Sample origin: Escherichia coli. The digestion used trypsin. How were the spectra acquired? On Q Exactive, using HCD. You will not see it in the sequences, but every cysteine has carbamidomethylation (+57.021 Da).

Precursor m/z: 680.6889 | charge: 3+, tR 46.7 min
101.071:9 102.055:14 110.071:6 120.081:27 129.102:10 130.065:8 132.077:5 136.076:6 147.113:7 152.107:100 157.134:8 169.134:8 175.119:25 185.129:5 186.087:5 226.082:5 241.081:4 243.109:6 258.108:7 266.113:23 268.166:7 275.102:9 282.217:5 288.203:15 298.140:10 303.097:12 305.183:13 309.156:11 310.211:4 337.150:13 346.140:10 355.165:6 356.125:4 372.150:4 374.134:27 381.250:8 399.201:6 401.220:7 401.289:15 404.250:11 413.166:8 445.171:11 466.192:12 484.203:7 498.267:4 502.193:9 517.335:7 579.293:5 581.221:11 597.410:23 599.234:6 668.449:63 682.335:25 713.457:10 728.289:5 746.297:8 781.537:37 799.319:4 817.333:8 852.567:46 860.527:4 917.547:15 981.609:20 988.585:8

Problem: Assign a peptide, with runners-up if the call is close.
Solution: EGPAEDFANQEAIAK(cr)LLR, very likely, 90%

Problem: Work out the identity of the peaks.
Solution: 668.449 [y5], 852.567 [y7], 781.537 [y6], 120.081 [immonium F], 175.119 [y1], 597.410 [y4], 266.113 [b3-H2O], 981.609 [y8], 401.289 [y3], 288.203 [y2], 102.055 [a1], 337.150 [b4-H2O], 466.192 [b5-H2O], 581.221 [b6-H2O], 298.140 [int. PAE], 101.071 [immonium Q], 413.166 [int. PAED], 746.297 [b7], 381.250 [int. IAK(cr)], 157.134 [int. AI-CO], 817.333 [b8], 268.166 [int. AK(cr)], 258.108 [int. QE], 484.203 [b5], 243.109 [int. NQ], 355.165 [b4], 599.234 [b6], 186.087 [int. AN], 728.289 [b7-H2O], 282.217 [int. K(cr)L-CO], 185.129 [int. AI], 372.150 [int. NQE], 799.319 [b8-H2O], 310.211 [int. K(cr)L]

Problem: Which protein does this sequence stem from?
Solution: Chaperone protein HtpG (htpG, P0A6Z5), residues 384 to 401.

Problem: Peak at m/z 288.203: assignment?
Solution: The m/z 288.203 peak is y2, meaning the last 2 residues (LR), charge 1+.

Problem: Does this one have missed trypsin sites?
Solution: No missed sites.